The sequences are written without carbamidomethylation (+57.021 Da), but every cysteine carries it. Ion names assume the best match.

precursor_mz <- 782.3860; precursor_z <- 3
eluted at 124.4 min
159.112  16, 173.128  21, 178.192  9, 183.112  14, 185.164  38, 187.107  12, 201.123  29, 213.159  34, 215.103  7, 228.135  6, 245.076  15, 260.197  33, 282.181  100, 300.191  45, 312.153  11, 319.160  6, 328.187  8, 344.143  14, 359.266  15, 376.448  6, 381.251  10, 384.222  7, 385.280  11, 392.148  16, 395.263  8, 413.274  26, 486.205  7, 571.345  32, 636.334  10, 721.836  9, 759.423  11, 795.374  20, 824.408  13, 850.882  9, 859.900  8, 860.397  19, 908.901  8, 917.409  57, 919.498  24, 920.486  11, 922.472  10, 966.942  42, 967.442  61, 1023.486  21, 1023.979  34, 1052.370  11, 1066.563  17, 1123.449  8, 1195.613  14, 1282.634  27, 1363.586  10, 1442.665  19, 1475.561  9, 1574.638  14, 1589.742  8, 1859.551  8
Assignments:
m/z 159.112: SV-CO internal
m/z 173.128: a2
m/z 183.112: b2-H2O
m/z 185.164: VL-CO internal
m/z 187.107: SV internal
m/z 201.123: b2
m/z 213.159: VL internal
m/z 215.103: VD internal
m/z 245.076: DE internal
m/z 260.197: y2
m/z 282.181: b3-H2O
m/z 300.191: b3
m/z 312.153: PDV internal
m/z 328.187: LVD internal
m/z 344.143: VDE internal
m/z 359.266: y3
m/z 385.280: a4
m/z 392.148: DEF internal
m/z 395.263: b4-H2O
m/z 413.274: b4
m/z 571.345: y5
m/z 636.334: PNPDVL internal
m/z 721.836: y12++
m/z 795.374: y13++
m/z 850.882: y14-H2O++
m/z 859.900: y14++
m/z 908.901: y15-NH3++
m/z 917.409: y15++
m/z 919.498: y8
m/z 966.942: y16++
m/z 967.442: y16++ isotope
m/z 1023.486: y17++
m/z 1023.979: y17++ isotope
m/z 1066.563: y9
m/z 1195.613: y10
m/z 1282.634: y11
m/z 1442.665: y12
m/z 1589.742: y13
Suggested sequence: LSVLVDEFCSEFHPNPDVLK (firm, 99%)
Chemical formula: C106H161N25O33S
Calculated monoisotopic mass: 2344.1409 Da
Backbone bonds with an ion: 14 of 19
Source protein: Mitofusin-1 (MFN1, Q8IWA4)
Species: Homo sapiens
Measured neutral mass: 2344.136 Da
Order not fixed by the main ion series: L1-S2, H13-N15, P16-D17, L19-K20

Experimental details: Material from Homo sapiens was analysed. Proteolysis was carried out with trypsin. Instrument: Orbitrap Fusion Lumos.